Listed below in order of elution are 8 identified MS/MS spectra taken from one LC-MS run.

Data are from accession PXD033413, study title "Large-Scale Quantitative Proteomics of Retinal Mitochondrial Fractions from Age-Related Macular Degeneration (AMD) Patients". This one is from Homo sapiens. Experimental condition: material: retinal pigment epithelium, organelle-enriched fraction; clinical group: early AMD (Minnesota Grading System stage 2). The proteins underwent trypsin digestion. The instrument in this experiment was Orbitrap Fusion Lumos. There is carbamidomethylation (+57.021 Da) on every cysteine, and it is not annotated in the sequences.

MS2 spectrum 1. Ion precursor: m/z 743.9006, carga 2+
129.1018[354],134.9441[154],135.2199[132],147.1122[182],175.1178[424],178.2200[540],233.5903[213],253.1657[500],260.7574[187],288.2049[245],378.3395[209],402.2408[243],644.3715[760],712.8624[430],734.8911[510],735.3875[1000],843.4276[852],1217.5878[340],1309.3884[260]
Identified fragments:
175.12: y1
288.20: y2
402.24: y3
644.37: y5
1217.59: y10
843.43: b7
253.17: b2-NH3
734.89: p-H2O 2+
735.39: p-NH3 2+
ID: LRSENKDIENLR - 0.90
Measured neutral mass: 1485.787 Da

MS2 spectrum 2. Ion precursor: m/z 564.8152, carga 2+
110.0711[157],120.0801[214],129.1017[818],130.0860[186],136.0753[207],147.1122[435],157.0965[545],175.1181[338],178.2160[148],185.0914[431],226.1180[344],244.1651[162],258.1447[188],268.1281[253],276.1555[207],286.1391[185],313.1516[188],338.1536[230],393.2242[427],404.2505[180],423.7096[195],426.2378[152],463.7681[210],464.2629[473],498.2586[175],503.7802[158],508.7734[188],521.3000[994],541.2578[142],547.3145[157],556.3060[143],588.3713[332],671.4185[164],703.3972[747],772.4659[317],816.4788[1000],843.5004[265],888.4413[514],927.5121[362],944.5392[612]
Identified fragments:
147.11: y1
276.16: y2
404.25: y3
588.37: y5
703.40: y6
816.48: y7
944.54: y8
521.30: y9 2+
185.09: b2
313.15: b3
426.24: b4
541.26: b5
129.10: y1-H2O
130.09: y1-NH3
258.14: y2-H2O
927.51: y8-NH3
463.77: y8-H2O 2+
464.26: y8-NH3 2+
157.10: a2
556.31: p-NH3 2+
226.12: internal PQ
ID: SPQLDALKEK - 0.99
Measured neutral mass: 1127.616 Da

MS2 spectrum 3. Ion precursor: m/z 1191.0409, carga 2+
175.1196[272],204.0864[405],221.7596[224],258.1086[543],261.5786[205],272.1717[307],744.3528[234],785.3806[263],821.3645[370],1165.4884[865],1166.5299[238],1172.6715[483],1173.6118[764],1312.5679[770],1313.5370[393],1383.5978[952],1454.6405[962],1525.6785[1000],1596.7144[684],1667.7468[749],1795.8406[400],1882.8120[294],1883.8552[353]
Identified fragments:
175.12: y1
821.36: y7
1165.49: y11
1312.57: y12
1383.60: y13
1454.64: y14
1525.68: y15
1596.71: y16
1667.75: y17
258.11: b3
785.38: b10
ID: GEAVAASGAAAAAAFGESAGQMSNER - 0.90
Measured neutral mass: 2380.067 Da

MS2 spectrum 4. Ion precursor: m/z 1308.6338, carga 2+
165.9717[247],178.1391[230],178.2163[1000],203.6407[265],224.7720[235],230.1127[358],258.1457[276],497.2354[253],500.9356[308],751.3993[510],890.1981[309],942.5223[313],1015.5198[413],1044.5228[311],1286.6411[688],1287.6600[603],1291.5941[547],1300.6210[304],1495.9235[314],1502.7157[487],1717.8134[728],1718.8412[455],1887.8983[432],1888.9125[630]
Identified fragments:
751.40: y6
1015.52: y8
1286.64: y11
1502.72: y13
1717.81: y15
1887.90: y17
258.15: b3
497.24: b5-H2O
1888.91: y17 M+1
ID: GVTQEVDGLSQTDGTLTYFDKVDK - 0.90
Measured neutral mass: 2615.253 Da

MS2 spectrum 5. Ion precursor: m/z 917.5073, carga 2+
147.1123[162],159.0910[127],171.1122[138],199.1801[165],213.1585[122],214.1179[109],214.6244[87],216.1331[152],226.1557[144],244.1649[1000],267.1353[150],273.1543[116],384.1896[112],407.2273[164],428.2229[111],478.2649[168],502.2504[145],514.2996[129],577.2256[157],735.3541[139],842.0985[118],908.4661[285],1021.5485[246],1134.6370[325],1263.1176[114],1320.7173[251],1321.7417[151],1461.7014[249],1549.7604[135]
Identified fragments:
147.11: y1
244.16: y2
407.23: y3
478.26: y4
908.47: y8
1021.55: y9
1134.64: y10
1320.72: y11
216.13: b2
273.15: b3
514.30: b5
226.16: y2-H2O
171.11: internal GL
159.09: immonium W
ID: SKGLQWIIDTTIAYPK - 0.99
Measured neutral mass: 1833.000 Da

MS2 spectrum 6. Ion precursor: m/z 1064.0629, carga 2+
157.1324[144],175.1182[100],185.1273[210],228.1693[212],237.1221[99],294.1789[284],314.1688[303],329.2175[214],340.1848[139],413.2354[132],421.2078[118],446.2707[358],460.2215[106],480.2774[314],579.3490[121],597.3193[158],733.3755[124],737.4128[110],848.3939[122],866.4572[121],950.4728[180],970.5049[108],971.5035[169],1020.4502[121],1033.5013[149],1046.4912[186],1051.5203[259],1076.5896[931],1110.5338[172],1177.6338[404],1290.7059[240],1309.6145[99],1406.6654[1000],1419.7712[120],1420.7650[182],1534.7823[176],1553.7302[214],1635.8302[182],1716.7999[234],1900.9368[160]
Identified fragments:
294.18: y2
480.28: y4
579.35: y5
737.41: y7
866.46: y8
1076.59: y10
1177.63: y11
1290.71: y12
1419.77: y13
1534.78: y14
1635.83: y15
228.17: b2
329.22: b3
950.47: b8
1051.52: b9
1033.50: b9-H2O
340.18: internal PIE
597.32: internal PIESAV
1420.77: y13 M+1
ID: VKTYTDELTPIESAVSVFK - 0.99
Measured neutral mass: 2126.111 Da

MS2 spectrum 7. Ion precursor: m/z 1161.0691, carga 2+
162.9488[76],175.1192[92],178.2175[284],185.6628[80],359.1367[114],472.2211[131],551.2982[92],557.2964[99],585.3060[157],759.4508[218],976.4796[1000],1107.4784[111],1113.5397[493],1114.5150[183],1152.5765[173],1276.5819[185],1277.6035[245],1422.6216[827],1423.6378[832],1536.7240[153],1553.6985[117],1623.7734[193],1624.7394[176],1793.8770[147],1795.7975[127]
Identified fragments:
175.12: y1
551.30: y4
976.48: y8
1113.54: y9
1276.58: y10
1623.77: y13
1793.88: y15
585.31: b5
1152.58: p-NH3 2+
359.14: internal DWG
472.22: internal IDWG
ID: LIDWGLAEFYHPAQEYNVR - 0.90
Measured neutral mass: 2320.124 Da

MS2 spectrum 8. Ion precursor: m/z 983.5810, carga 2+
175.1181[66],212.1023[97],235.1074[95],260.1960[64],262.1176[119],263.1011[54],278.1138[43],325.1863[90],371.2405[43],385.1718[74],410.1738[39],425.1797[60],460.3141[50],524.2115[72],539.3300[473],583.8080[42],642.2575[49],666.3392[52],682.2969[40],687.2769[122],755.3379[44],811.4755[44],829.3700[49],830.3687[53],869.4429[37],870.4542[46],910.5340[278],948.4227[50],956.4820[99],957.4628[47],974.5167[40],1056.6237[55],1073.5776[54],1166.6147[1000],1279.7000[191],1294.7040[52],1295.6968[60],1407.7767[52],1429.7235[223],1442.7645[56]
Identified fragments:
260.20: y2
460.31: y4
1056.62: y10
811.48: b7
910.53: b8
1294.70: b12
1407.78: b13
371.24: a3
1295.70: b12 M+1
ID: RIEIAEVVPTEGLVSILK - 0.90
Measured neutral mass: 1965.147 Da